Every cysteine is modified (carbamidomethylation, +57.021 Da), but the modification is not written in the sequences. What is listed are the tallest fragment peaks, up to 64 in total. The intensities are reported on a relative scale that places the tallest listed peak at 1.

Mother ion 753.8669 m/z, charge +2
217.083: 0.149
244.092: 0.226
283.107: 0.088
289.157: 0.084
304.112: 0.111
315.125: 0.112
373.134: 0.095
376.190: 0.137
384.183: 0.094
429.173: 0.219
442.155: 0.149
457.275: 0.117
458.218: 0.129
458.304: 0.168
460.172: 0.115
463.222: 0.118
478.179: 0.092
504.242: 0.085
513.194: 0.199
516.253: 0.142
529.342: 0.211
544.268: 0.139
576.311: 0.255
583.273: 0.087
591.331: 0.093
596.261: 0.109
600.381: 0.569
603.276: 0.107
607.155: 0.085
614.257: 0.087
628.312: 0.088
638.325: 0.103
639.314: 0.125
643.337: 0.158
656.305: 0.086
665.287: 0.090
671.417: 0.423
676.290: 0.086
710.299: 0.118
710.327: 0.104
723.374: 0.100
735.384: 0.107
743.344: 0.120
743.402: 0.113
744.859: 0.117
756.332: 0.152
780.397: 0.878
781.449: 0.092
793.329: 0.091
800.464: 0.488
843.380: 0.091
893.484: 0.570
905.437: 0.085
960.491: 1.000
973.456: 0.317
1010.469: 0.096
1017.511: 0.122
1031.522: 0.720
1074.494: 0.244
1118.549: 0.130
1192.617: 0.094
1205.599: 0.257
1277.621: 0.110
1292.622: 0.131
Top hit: ANENGQIGFLSNSR 0.99
Mods: none
Chemical formula: C62H99N21O23
Theoretical neutral mass: 1505.7223 Da
Intensity explained: 23%
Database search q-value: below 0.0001
Measured neutral mass: 1505.719 Da
Fragment matches:
315.125,b3
376.190,y3
429.173,b4
463.222,y4
576.311,y5
614.257,b6
710.299,b7-NH3
723.374,y6
744.859,precursor-H2O++
780.397,y7
893.484,y8
1192.617,y11

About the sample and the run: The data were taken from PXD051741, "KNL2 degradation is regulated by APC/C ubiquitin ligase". Organism(s): Arabidopsis thaliana. Conditions of this sample: extract: IgG bead affinity purification, in-gel tryptic digest. The protease here was trypsin. Data were collected on maXis.